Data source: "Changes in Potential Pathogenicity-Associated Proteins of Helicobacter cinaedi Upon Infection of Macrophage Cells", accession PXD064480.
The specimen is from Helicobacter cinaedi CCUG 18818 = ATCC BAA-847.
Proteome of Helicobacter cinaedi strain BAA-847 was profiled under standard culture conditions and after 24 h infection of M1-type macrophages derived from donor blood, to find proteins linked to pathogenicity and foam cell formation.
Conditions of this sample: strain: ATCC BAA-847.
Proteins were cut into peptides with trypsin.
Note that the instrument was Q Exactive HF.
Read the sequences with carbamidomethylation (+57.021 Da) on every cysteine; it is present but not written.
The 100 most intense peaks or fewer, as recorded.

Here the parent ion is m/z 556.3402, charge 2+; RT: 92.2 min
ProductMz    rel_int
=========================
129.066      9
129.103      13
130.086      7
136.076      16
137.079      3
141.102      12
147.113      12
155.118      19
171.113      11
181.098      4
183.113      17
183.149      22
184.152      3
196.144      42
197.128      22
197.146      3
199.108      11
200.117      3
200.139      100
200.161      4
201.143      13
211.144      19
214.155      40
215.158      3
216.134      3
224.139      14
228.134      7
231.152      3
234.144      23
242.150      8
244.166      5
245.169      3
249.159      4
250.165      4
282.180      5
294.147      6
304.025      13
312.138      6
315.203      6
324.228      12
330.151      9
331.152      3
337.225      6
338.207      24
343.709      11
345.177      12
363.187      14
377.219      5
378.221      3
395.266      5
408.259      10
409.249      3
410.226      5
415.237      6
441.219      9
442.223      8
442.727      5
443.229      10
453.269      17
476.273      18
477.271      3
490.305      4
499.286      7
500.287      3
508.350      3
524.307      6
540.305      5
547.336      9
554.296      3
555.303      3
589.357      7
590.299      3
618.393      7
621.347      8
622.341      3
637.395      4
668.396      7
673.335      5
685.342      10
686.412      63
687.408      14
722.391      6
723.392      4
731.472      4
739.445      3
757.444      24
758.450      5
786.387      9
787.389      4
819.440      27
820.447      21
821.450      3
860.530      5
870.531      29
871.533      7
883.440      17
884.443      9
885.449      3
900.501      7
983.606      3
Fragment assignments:
147.113	y1+ +K
234.144	y2+ +S
363.187	y3+ +E
476.273	y4+ +L
589.357	y5+ +L
686.412	y6+ +P
343.709	y6++
757.444	y7+ +A
870.531	y8+ +L
983.606	y9+ +I
242.150	b2+ +QI
129.103	y1-H2O+
130.086	y1-NH3+
216.134	y2-H2O+
345.177	y3-H2O+
668.396	y6-H2O+
739.445	y7-H2O+
224.139	b2-H2O+
337.225	b3-H2O+
338.207	b3-NH3+
408.259	b4-H2O+
409.249	b4-NH3+
618.393	b6-H2O+
731.472	b7-H2O+
860.530	b8-H2O+
214.155	a2+
547.336	parent-H2O++
282.180	internal-LAP
324.228	internal-PLL
395.266	internal-ILAP
453.269	internal-PLLE
540.305	internal-PLLES
215.158	a2+ 13C
758.450	y7+ 13C
871.533	y8+ 13C
Best match: QILAPLLESK
Probability correct: 0.99
Calculated mass: 1110.6649 Da | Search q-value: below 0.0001 | Protein: NADH dehydrogenase subunit G (nuoG, A0AAI8MLV2) | Protein positions: 459-468 | Taxon: Helicobacter cinaedi | Neutral mass: 1110.666 Da | Residues the ladder does not order: none
Likely interfering peptide: NIPTMLFM[Oxidation]K (2+, m/z 555.79): b2+ 228.134, y2+ 294.147, y3+ 441.219, y5+ 685.342, y6+ 786.387, y7+ 883.440